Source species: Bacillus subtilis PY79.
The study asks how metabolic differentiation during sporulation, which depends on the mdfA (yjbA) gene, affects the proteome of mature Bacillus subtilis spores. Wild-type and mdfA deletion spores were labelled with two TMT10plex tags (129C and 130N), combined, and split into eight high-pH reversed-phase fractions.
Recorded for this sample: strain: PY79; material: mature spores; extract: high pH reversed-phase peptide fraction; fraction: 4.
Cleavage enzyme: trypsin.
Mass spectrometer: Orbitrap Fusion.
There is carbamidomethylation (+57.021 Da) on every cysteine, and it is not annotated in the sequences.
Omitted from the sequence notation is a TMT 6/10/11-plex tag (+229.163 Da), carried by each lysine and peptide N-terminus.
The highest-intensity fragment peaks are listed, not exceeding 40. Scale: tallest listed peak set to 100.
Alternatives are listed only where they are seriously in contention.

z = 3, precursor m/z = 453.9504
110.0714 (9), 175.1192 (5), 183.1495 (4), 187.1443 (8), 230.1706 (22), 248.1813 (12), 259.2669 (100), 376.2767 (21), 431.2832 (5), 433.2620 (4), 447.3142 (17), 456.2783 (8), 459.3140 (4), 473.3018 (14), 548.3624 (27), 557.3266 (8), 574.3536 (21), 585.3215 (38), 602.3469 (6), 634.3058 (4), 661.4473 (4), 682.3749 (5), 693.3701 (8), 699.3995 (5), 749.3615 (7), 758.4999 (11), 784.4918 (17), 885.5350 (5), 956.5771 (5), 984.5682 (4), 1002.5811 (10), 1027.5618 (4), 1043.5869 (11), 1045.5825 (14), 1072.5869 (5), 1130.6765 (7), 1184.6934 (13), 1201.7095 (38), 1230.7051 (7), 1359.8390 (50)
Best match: SREPITAK 0.99
Precursor mass error: +0.5 ppm | Cleavages seen: 6 of 7 | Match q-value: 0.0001 | Organism: Bacillus subtilis | Observed mass: 1358.829 Da | Residues whose order the peaks leave open: S1-R2
Ion assignments: 230.1706 is cleaved tag, 376.2767 is y1, 447.3142 is y2, 456.2783 is b2-NH3, 473.3018 is b2, 548.3624 is y3, 574.3536 is a3, 585.3215 is b3-NH3, 602.3469 is b3, 661.4473 is y4, 682.3749 is b4-NH3, 699.3995 is b4, 758.4999 is y5, 956.5771 is a7, 984.5682 is b7, 1359.8390 is parent